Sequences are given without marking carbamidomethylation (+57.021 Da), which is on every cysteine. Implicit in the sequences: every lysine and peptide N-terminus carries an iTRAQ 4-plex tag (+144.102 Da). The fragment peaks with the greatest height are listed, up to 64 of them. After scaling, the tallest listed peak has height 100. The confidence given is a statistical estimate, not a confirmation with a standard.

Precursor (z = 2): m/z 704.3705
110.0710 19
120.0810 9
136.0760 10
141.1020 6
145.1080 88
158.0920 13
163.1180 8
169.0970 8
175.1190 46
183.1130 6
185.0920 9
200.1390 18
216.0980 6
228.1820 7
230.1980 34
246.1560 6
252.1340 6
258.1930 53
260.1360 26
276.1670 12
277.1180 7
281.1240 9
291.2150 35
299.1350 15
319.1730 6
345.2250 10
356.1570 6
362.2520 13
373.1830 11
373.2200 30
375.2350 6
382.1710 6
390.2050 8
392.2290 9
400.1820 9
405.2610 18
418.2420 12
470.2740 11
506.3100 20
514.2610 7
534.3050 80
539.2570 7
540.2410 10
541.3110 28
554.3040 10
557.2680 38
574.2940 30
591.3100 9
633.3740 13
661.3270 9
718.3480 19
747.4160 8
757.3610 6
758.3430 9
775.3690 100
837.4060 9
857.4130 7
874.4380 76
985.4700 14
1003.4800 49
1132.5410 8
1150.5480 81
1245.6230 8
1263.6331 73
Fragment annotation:
120.0810 → immonium F
145.1080 → tag ion
158.0920 → y1-NH3
175.1190 → y1
185.0920 → internal SP
216.0980 → internal NT
230.1980 → a1
258.1930 → b1
276.1670 → y2
277.1180 → internal FE
281.1240 → internal PSN-H2O
299.1350 → internal PSN
373.1830 → y3-NH3
400.1820 → internal PSNT
405.2610 → b2
506.3100 → a3
534.3050 → b3
557.2680 → y5-NH3
574.2940 → y5
633.3740 → b4
661.3270 → y6
718.3480 → y7
747.4160 → b6
757.3610 → y8-H2O
758.3430 → y8-NH3
775.3690 → y8
857.4130 → y9-NH3
874.4380 → y9
985.4700 → y10-H2O
1003.4800 → y10
1132.5410 → y11-H2O
1150.5480 → y11
Peptide candidates: {"LFEVGGSPSNTR": 0.99}
Elemental formula: C58[13C]3H98N17[15N]O20 | Matched intensity: 68% | From protein: Serine/threonine-protein phosphatase 2B catalytic subunit gamma isoform (Ppp3cc, P48455) | Measured neutral mass: 1406.726 Da | Stretches of unproven order: P8-N10

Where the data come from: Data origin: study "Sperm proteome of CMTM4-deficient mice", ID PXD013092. The biological source of the sample is Mus musculus. The sample: material: sperm; itraq mix: Cmtm4 knockout and wild type. Protein digestion was performed with trypsin. For these measurements the instrument was Q Exactive.